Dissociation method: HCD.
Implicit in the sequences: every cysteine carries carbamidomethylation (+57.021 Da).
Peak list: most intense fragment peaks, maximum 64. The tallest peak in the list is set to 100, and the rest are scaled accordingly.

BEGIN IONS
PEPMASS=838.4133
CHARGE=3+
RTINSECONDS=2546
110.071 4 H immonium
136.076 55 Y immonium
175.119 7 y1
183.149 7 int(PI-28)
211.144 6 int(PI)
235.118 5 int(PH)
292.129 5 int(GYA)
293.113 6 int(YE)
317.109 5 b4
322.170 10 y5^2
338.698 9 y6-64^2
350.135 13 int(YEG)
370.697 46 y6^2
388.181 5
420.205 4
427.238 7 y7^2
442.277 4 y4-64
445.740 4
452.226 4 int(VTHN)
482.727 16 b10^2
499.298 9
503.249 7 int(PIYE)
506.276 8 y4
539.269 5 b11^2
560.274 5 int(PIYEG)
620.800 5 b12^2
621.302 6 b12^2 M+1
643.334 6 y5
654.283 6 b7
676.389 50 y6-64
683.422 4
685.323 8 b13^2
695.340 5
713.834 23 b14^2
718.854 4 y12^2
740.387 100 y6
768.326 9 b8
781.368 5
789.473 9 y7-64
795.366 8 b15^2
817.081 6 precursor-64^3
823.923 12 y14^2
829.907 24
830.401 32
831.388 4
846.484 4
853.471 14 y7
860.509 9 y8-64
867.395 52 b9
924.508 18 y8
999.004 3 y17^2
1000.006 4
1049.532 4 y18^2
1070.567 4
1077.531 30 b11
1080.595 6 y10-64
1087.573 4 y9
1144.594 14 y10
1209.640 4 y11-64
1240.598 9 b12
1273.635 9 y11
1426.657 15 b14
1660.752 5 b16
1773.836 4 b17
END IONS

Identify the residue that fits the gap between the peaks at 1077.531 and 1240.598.
The spacing comes out at 163.067. That corresponds to tyrosine (Y), residue mass 163.063.

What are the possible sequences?
1) SGDGVTHNVPIYEGYALPHAIM[+15.9949]R | 99%

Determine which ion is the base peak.
Identity of m/z 740.387: y6 - the last 6 residues (PHAIMR), charge 1+.

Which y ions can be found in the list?
y1, y4, y5, y6, y7, y8, y9, y10, y11, y12, y14, y17 and y18.

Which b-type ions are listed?
b4, b7, b8, b9, b10, b11, b12, b13, b14, b15, b16 and b17.

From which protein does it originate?
Actin, alpha skeletal muscle (ACTA1, P68133), residues 157 to 179; number of other genes with the same peptide: 3.